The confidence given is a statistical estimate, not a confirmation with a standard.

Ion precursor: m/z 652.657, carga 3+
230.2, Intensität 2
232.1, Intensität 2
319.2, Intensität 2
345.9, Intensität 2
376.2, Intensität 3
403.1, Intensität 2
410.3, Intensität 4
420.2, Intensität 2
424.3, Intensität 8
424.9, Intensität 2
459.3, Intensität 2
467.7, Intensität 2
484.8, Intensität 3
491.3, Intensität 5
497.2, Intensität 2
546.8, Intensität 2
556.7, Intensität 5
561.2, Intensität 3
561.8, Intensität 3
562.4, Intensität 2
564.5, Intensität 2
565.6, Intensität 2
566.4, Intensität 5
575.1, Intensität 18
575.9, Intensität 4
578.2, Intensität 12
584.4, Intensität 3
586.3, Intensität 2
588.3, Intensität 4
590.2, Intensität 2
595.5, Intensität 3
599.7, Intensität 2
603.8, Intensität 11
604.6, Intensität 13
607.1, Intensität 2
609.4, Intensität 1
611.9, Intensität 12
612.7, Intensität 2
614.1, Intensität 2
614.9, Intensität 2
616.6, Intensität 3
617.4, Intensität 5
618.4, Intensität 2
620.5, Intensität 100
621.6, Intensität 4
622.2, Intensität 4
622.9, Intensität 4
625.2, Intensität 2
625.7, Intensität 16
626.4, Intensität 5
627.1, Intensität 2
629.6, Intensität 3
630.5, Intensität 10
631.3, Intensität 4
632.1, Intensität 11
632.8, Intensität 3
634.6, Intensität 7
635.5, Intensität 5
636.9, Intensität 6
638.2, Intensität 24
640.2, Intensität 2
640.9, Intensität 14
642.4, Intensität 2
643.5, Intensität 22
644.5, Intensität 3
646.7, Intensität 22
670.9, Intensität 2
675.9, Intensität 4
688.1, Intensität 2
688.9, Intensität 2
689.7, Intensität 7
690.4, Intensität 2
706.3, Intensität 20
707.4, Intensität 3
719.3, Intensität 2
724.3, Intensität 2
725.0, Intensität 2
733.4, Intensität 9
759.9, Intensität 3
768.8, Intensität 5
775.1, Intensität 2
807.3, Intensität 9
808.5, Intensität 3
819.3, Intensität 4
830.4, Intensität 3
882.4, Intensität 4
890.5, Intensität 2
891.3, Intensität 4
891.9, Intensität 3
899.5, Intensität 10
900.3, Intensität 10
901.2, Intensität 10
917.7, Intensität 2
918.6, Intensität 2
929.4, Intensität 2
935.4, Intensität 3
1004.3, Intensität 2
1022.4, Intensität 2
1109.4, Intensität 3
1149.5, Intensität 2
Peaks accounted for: y4 = 420.2, y5 +A = 491.3, y6 +S = 578.2, y8 +GA = 706.3, y9 +T = 807.3, y10 +Q = 935.4, y12 +SS = 1109.4, b6^2 = 424.3, b9 +SSQ = 1149.5, b9^2 = 575.1, b10^2 +T = 625.7, b14^2 = 768.8, b6-17 = 830.4, b13^2 or y16-18^2 = 733.4, prec-18^3 = 646.7, y8 isotope = 707.4
Peptide call: [TMT6plex]-SRTGSESSQTGASATSGR [0.99]
Modifications: a TMT 6/10/11-plex tag on the N-terminus
Chemical formula: C72[13C]4H131N26[15N]O33
Theoretical neutral mass: 1954.9507 Da
Backbone bonds with an ion: 7 of 17
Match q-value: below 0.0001
Source protein: Eukaryotic translation initiation factor 4B (Eif4b, Q8BGD9)
Taxon: Mus musculus

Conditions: The sample is from Mus musculus. The sample: strain: C57BL/6J background; material: hippocampus; time: postnatal day 20; extract: total proteome (phospho-enrichment flow-through), high-pH reversed-phase fraction; tmt mix: 5 control and 5 Ndr1/2 double knockout hippocampi; fraction: high-pH fraction 4. The enzyme used for digestion was trypsin. Which instrument and fragmentation? Orbitrap Eclipse and CID. The fragment scans are low resolution (about ±0.5 m/z).